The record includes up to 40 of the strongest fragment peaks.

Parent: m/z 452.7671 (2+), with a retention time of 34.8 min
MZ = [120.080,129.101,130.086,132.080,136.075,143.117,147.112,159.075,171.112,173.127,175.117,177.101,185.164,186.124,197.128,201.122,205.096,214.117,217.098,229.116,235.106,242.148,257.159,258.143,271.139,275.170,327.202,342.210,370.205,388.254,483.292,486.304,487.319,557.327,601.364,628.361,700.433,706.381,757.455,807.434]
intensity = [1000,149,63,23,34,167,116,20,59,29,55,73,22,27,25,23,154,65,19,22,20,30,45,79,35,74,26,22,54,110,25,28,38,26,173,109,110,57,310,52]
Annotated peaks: 120.080 [immonium F], 129.101 [y1-18], 130.086 [y1-17], 147.112 [y1], 177.101 [a2], 186.124 [int VN-28], 205.096 [b2], 214.117 [int VN], 242.148 [int LQ], 257.159 [y2-18], 258.143 [y2-17], 271.139 [int GVN], 275.170 [y2], 327.202 [int NVL], 342.210 [y6-17^2], 370.205 [int GVNV], 388.254 [y3], 487.319 [y4], 601.364 [y5], 700.433 [y6], 757.455 [y7]
Proposed sequence: FGVNVLQK
How sure: confident
PTMs: none
Chemical formula: C42H69N11O11
Precursor error: +2.0 ppm
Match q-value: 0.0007
Species: Caenorhabditis elegans
Observed mass: 903.520 Da
Residues the ladder does not order: none

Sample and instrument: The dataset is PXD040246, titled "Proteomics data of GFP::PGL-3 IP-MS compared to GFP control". The origin of the sample is Caenorhabditis elegans. Recorded for this sample: material: embryos; treatment: heat stress (26 °C); extract: GFP-Trap immunoprecipitation. Peptides were generated by digestion with trypsin. Instrument used: Orbitrap Exploris 480. Fragmentation used: HCD.